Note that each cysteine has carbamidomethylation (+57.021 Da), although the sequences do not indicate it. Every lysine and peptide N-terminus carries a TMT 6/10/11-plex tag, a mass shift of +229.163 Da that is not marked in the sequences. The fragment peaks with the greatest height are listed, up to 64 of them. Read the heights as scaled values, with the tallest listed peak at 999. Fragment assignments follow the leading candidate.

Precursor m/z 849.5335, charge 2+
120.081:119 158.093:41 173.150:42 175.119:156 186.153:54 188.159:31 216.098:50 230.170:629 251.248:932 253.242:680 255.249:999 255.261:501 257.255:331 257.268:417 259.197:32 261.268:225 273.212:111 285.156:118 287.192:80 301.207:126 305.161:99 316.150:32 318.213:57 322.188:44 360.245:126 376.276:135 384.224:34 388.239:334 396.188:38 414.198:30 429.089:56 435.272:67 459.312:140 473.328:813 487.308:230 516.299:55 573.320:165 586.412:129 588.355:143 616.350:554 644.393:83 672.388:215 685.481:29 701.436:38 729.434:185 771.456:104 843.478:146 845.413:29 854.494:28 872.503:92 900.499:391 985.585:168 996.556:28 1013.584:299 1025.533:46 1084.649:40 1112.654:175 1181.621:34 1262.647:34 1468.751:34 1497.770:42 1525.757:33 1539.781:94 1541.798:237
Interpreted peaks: 376.276 (y_1); 473.328 (y_2); 586.412 (y_3); 685.481 (y_4); 301.207 (b_1); 388.239 (b_2); 487.308 (b_3); 616.350 (b_4); 729.434 (b_5); 843.478 (b_6); 900.499 (b_7); 1013.584 (b_8); 1112.654 (b_9); 996.556 (b_8-NH3); 273.212 (a_1); 360.245 (a_2); 459.312 (a_3); 588.355 (a_4); 701.436 (a_5); 985.585 (a_8); 285.156 (int. ING); 316.150 (int. SVE); 384.224 (int. NGLV); 414.198 (int. EING); 230.170 (intact tag)
Plausible peptides:
* ASVEINGLVIPK: secure, 99%
Mass error: +1.9 ppm | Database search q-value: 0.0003 | Measured neutral mass: 1697.052 Da | Stretches of unproven order: none
Probable second peptide in the scan: GTQGVVTNFEIFR, 2+, precursor 848.97. Ions: 175.119 (y_1); 322.188 (y_2); 435.272 (y_3); 516.299 (b_3); 573.320 (b_4); 672.388 (b_5); 771.456 (b_6); 872.503 (b_7)

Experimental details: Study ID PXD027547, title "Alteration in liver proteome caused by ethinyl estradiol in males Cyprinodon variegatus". Derived from Cyprinodon variegatus. Recorded for this sample: run type: fraction series; material: liver; sex: male; TMT mix: 5 ethinyl estradiol 100 ng/L pools and 5 solvent control (DMSO) pools; time: 7 days exposure. Proteins were digested with trypsin. Analysis was carried out on LTQ Orbitrap Elite.